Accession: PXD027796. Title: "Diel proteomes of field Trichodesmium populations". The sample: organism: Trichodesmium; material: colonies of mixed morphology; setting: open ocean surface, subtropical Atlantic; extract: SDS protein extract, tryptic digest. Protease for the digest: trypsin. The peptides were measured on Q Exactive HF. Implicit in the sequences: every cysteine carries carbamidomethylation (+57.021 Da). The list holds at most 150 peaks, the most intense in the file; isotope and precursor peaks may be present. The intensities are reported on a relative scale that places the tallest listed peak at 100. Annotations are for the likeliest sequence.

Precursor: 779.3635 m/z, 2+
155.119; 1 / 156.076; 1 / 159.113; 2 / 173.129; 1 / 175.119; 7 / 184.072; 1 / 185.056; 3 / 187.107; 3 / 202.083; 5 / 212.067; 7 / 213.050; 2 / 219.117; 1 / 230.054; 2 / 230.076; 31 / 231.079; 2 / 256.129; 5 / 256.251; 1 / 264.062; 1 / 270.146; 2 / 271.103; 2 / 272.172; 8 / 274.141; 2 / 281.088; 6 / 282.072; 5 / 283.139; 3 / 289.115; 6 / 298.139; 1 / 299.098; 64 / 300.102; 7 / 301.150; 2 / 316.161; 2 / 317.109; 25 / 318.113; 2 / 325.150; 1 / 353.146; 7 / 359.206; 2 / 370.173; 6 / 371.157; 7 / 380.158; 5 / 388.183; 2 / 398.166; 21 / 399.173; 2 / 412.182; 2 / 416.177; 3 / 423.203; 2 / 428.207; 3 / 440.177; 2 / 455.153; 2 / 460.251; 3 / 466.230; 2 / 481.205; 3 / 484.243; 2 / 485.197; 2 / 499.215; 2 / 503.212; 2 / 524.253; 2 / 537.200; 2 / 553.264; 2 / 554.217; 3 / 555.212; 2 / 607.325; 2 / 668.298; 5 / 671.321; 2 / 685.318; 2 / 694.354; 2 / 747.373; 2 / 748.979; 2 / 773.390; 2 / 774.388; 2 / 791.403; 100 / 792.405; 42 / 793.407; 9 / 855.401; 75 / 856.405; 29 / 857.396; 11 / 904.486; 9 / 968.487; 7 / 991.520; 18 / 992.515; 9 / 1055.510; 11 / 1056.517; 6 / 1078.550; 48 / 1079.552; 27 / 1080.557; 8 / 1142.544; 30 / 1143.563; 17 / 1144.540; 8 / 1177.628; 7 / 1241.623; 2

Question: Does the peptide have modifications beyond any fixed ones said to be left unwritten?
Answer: Yes. Modification list: oxidation on M13.

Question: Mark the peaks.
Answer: 159.113 (int SV-CO), 175.119 (y1), 187.107 (int SV), 202.083 (a2), 212.067 (b2-H2O), 213.050 (b2-NH3), 230.076 (b2), 231.079 (b2 iso1), 256.129 (int SVS-H2O), 274.141 (int SVS), 283.139 (int NSV-H2O), 289.115 (a3), 299.098 (b3-H2O), 300.102 (b3-H2O iso1), 301.150 (int NSV), 317.109 (b3), 318.113 (b3 iso1), 359.206 (y3-CH4SO), 388.183 (a4), 398.166 (b4-H2O), 399.173 (b4-H2O iso1), 416.177 (b4), 423.203 (y3), 428.207 (y7^2), 460.251 (y4-CH4SO), 485.197 (b5-H2O), 503.212 (b5), 524.253 (y4), 671.321 (y5), 685.318 (b7-H2O), 694.354 (y6-CH4SO), 791.403 (y7-CH4SO), 792.405 (y7-CH4SO iso1), 793.407 (y7-CH4SO iso2), 855.401 (y7), 856.405 (y7 iso1), 904.486 (y8-CH4SO), 968.487 (y8), 991.520 (y9-CH4SO), 992.515 (y9-CH4SO iso1), 1055.510 (y9), 1056.517 (y9 iso1), 1078.550 (y10-CH4SO), 1079.552 (y10-CH4SO iso1), 1080.557 (y10-CH4SO iso2), 1142.544 (y10), 1177.628 (y11-CH4SO), 1241.623 (y11)

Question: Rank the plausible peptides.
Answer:
* DNSVSSLPSFTTM[Oxidation]R, almost certain